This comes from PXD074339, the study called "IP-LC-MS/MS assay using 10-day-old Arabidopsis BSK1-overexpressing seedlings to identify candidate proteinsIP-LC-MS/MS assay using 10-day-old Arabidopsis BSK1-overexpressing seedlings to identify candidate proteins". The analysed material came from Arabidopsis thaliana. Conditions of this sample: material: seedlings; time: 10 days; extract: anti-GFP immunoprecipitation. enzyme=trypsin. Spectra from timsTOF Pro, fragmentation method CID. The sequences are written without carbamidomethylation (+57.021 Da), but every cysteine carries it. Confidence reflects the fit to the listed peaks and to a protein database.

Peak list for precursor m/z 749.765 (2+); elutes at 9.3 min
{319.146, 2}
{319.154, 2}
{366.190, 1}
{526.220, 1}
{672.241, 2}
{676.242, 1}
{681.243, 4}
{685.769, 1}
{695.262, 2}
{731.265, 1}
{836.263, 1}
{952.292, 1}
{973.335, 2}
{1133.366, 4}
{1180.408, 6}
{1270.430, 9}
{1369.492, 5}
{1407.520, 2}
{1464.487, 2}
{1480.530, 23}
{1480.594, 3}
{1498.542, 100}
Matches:
#1 EVHCHCYGDYH and a sodium ion in place of a proton (+21.982 Da), position not fixed by the fragments [90%]
Assigned peaks:
319.146  y2
676.242  y5
973.335  y7
1133.366  y8
1270.430  y9
1369.492  y10
526.220  b4
1180.408  b9
672.241  b10++
1498.542  p